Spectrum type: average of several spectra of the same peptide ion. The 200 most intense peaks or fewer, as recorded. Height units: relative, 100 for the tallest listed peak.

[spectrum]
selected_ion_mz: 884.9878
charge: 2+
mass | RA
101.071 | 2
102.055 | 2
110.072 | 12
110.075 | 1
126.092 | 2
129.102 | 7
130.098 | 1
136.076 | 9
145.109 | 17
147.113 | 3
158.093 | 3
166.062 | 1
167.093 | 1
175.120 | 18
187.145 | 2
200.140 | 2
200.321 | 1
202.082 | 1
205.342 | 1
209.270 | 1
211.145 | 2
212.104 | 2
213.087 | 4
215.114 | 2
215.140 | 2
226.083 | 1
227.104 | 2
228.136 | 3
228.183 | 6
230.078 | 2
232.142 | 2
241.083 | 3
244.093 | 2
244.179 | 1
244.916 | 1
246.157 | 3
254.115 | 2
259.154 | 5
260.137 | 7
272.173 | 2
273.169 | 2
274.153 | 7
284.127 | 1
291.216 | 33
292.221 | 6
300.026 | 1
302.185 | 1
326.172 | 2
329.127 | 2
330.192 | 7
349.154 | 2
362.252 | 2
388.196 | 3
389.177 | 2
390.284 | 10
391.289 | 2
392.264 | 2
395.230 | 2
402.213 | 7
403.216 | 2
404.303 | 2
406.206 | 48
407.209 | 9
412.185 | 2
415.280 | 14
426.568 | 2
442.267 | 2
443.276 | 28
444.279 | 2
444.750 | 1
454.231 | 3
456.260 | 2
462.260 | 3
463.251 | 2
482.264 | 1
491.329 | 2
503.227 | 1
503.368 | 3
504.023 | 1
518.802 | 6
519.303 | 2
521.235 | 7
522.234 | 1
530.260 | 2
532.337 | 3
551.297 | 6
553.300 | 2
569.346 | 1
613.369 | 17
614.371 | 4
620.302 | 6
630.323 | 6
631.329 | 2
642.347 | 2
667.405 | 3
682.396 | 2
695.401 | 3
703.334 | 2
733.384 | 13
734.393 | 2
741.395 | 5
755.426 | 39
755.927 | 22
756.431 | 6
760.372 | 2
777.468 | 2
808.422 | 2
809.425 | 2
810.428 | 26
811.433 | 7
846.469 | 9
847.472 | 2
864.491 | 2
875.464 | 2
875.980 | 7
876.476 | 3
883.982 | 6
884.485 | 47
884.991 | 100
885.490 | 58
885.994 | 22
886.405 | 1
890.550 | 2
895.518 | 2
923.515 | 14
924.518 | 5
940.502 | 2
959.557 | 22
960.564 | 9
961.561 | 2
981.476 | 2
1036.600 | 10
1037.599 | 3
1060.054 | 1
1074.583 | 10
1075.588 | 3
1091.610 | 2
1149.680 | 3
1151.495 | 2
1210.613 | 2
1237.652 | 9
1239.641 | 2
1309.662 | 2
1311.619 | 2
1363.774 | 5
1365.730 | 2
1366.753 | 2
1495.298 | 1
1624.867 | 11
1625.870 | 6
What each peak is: 175.120 y1 +R, 232.142 y2 +G, 406.206 y4 +SS, 521.235 y5 +D, 620.302 y6 +V, 733.384 y7 +I, 846.469 y8 +I, 959.557 y9 +L, 1074.583 y10 +D, 1237.652 y11 +Y, 755.426 y12 2+ +K[+144.1021], 260.137 b1 +[+144.1021]-D, 532.337 b2 +K[+144.1021], 695.401 b3 +Y, 810.428 b4 +D, 923.515 b5 +L, 1036.600 b6 +I, 518.802 b6 2+, 1149.680 b7 +I, 1363.774 b9 +VD, 682.396 b9 2+, 158.093 y1-NH3, 215.114 y2-NH3, 388.196 y4-H2O, 389.177 y4-NH3, 503.227 y5-H2O, 667.405 a3, 895.518 a5, 875.980 prec-H2O 2+, 884.991 prec 2+, 551.297 int(K[+144.1021]YD), 136.076 Y immonium, 145.109 intact tag, 407.209 y4 13C, 519.303 b6 2+ 13C, 522.234 y5 13C, 734.393 y7 13C, 755.927 y12 2+ 13C, 756.431 y12 2+ 13C2, 811.433 b4 13C, 847.472 y8 13C, 876.476 prec-H2O 2+ 13C, 885.490 prec 2+ 13C, 885.994 prec 2+ 13C2, 924.518 b5 13C, 960.564 y9 13C, 961.561 y9 13C2, 1037.599 b6 13C, 1075.588 y10 13C
Proposed sequence: [+144.1021]-DK[+144.1021]YDLIIVDSSGR
Chance of being right: 99%
Modifications: an iTRAQ 4-plex tag on the N-terminus and an iTRAQ 4-plex tag on K2 | Calculated mass: 1767.9610 Da | Matched intensity: 59% | Bond coverage: 11 of 12

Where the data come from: Organism(s): Plasmodium falciparum. Spectra were acquired by HCD fragmentation.